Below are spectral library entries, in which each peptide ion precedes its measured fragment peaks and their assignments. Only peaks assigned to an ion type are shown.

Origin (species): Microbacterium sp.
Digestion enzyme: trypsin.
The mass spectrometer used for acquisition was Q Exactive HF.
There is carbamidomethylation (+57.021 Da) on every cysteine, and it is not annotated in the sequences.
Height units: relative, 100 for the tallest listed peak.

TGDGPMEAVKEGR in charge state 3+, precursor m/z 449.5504
(104.053,9) = immonium M | (127.087,32) = int. GP-CO | (131.082,85) = a2 | (155.081,29) = int. GP |
(159.076,100) = b2 | (173.055,7) = int. GD | (175.119,28) = y1 | (232.141,61) = y2 |
(270.108,8) = int. DGP | (361.183,29) = y3 | (489.280,51) = y4 | (508.768,9) = y9++ |
(537.274,28) = y10++ | (588.346,43) = y5 | (594.792,9) = y11++ | (659.384,73) = y6 |
(788.422,66) = y7 | (919.466,36) = y8
Posterior probability: 99%

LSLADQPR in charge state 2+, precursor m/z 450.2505
(86.097,100) = immonium L/I | (173.129,29) = a2 | (175.118,5) = y1 | (201.123,16) = b2 |
(255.144,5) = y2-NH3 | (296.196,4) = b3-H2O | (400.229,18) = y3 | (515.256,8) = y4 |
(586.292,32) = y5 | (699.377,15) = y6 | (786.408,13) = y7
Posterior probability: 99%